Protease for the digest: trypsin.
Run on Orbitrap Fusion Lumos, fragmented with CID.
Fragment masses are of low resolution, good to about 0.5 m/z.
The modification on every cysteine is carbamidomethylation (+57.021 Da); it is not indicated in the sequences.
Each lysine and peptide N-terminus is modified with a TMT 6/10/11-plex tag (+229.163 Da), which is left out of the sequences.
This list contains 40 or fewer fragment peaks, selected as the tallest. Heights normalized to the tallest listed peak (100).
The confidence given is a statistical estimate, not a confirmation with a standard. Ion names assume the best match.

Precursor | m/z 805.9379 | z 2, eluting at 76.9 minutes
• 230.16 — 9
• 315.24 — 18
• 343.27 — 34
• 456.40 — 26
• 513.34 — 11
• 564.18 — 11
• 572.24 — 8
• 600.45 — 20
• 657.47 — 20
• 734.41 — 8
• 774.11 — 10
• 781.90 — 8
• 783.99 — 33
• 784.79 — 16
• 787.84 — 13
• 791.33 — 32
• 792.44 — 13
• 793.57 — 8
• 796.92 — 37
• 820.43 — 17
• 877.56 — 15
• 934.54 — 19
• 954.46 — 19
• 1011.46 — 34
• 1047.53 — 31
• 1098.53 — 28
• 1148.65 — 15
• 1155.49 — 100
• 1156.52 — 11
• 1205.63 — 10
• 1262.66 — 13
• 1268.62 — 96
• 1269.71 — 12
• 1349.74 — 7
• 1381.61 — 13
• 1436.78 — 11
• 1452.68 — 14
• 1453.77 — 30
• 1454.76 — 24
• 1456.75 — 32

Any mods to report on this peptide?
None.

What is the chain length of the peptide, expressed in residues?
A total of 15 residues.

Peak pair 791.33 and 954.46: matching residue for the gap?
The residue mass of tyrosine (Y) is 163.06, which matches the gap of 163.13.

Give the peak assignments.
1155.49 is y13, 1268.62 is y14, 796.92 is parent-18^2, 1011.46 is y11, 343.27 is b1, 791.33 is y9, 1047.53 is b9, 1098.53 is y12, 456.40 is b2, 600.45 is b4, 657.47 is b5, 954.46 is y10, 934.54 is b8, 315.24 is a1, 820.43 is b6, 1148.65 is b10, 877.56 is b7, 1262.66 is b12, 1269.71 is y14 M+1, 1156.52 is y13 M+1, 513.34 is b3, 564.18 is y6, 1436.78 is b14, 1205.63 is b11, 734.41 is y8, 1349.74 is b13

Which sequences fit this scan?
LLGSGYGGLTGGSSR (confident)

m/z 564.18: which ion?
The signal at m/z 564.18 is annotated y6: the last 6 residues (TGGSSR), charge 1+.